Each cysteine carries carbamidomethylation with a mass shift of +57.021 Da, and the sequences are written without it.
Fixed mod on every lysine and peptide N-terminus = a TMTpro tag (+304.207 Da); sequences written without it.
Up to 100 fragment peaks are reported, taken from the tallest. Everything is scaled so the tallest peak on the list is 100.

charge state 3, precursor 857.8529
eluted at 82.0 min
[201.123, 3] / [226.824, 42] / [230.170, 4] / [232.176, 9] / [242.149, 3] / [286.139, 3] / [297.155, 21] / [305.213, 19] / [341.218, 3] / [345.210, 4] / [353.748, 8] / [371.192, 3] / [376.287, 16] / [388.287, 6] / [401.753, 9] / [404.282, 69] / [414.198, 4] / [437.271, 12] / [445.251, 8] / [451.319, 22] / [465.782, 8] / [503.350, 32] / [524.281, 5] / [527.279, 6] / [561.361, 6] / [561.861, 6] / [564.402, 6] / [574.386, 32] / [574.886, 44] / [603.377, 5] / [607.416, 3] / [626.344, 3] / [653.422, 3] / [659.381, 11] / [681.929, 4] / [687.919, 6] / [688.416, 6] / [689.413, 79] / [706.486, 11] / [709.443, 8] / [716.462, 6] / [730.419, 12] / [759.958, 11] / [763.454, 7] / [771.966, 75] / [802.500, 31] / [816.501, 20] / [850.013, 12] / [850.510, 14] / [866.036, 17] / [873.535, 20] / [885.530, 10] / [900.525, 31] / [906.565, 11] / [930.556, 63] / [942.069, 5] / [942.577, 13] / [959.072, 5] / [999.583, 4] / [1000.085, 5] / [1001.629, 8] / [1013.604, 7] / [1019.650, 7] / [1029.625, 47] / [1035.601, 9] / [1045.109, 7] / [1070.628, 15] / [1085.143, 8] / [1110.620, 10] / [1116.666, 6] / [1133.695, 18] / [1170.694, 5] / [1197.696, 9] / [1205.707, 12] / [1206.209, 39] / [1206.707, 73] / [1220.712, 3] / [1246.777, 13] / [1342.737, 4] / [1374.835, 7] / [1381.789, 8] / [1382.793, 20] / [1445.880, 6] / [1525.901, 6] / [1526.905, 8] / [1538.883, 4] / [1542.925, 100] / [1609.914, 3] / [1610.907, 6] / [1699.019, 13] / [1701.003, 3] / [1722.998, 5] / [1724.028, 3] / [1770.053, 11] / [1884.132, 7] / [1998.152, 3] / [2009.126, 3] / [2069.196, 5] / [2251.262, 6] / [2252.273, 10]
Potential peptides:
- VVADIAGVPAQINIAEVRK (99%)
Chemical formula: C103[13C]14H201N27[15N]4O32
Calculated mass: 2570.5405 Da
Precursor error: -1.4 ppm
Share of listed intensity explained: 59%
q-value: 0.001
Neutral mass: 2570.537 Da
Residues whose order the peaks leave open: A15-E16
Marked peaks:
- int(QI), 242.149
- int(VAD), 286.139
- int(PAQ), 297.155
- intact tag, 305.213
- int(INI), 341.218
- y3(2+), 353.748
- int(ADIA), 371.192
- a1, 376.287
- b1, 404.282
- y1, 451.319
- b2, 503.350
- int(PAQIN), 524.281
- b3, 574.386
- y2, 607.416
- y9(2+), 687.919
- y9(2+)+i, 688.416
- b4, 689.413
- y3, 706.486
- y11-NH3(2+), 763.454
- y11(2+), 771.966
- b5, 802.500
- y13(2+), 850.013
- y13(2+)+i, 850.510
- b6, 873.535
- y14(2+), 885.530
- y5, 906.565
- b7, 930.556
- y15(2+), 942.069
- y16(2+), 999.583
- y16(2+)+i, 1000.085
- a8, 1001.629
- y6, 1019.650
- b8, 1029.625
- y7-NH3, 1116.666
- y7, 1133.695
- y8, 1246.777
- y9, 1374.835
- y10, 1445.880
- y11-NH3, 1525.901
- y11-NH3+i, 1526.905
- y11, 1542.925
- y13, 1699.019
- y14, 1770.053
- y16, 1998.152
- y17, 2069.196

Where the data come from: Protease for the digest: trypsin. Data were collected on Orbitrap Fusion Lumos.